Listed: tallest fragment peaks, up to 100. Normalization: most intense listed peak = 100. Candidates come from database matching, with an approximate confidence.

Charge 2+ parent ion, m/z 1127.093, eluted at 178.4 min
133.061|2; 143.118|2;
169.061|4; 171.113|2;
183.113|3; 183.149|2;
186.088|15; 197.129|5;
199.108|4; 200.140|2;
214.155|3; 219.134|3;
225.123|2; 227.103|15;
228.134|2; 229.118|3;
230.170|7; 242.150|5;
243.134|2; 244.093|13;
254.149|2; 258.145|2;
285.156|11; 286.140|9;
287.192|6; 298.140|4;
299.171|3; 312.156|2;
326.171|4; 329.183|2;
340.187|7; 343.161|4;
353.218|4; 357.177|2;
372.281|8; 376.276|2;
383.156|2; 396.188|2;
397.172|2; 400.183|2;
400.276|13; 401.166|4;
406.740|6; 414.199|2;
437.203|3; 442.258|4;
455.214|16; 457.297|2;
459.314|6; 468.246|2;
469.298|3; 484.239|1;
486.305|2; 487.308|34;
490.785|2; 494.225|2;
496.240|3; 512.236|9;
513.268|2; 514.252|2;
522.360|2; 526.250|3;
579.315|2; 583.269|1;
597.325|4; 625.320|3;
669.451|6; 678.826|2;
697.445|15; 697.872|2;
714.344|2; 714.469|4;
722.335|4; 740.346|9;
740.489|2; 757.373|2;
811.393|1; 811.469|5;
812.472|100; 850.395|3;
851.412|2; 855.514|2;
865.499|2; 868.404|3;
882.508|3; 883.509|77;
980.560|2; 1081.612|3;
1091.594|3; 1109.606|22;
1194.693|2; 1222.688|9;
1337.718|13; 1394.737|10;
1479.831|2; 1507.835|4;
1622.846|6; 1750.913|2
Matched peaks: 219.134 is y2; 287.192 is b1; 400.276 is b2; 487.308 is b3; 697.445 is b5; 812.472 is b6; 883.509 is b7; 980.560 is b8; 1109.606 is b9; 1222.688 is b10; 1337.718 is b11; 1394.737 is b12; 1507.835 is b13; 1622.846 is b14; 1750.913 is b15; 329.183 is y3-H2O; 469.298 is b3-H2O; 865.499 is b7-H2O; 1091.594 is b9-H2O; 372.281 is a2; 459.314 is a3; 669.451 is a5; 855.514 is a7; 1081.612 is a9; 1194.693 is a10; 1479.831 is a13; 143.118 is int GL-CO; 171.113 is int GL; 186.088 is int GQ; 199.108 is int PE-CO; 200.140 is int QV-CO; 214.155 is int QI-CO; 225.123 is int EL-H2O; 227.103 is int PE; 228.134 is int QV; 229.118 is int LD; 242.150 is int QI; 243.134 is int EL; 244.093 is int DQ; 285.156 is int QVG; 286.140 is int LDG; 298.140 is int APE; 299.171 is int GQI; 326.171 is int PLD; 340.187 is int PEL; 343.161 is int DQV; 357.177 is int LDQ; 400.183 is int DQVG; 401.166 is int DGLD; 414.199 is int GLDQ; 455.214 is int PELD; 512.236 is int PELDG; 625.320 is int PELDGL; 230.170 is tag ion
Suggested sequence: (tmt)-GLSPLDAPELDGLDQVGQIS [very high]
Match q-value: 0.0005
Protein's organism: Homo sapiens
Observed mass: 2252.171 Da
Order not shown by the fragments: P4-L5, V16-Q18, I19-S20

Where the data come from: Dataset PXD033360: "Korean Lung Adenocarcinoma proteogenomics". Species sampled: Homo sapiens. The sample: material: lung tissue; clinical group: never-smoker lung adenocarcinoma without EGFR or ALK alteration; extract: tryptic peptides, high-pH reversed-phase fraction, global proteome; fraction: 1. Protein digestion was performed with trypsin. Spectra from Q Exactive, fragmentation method HCD.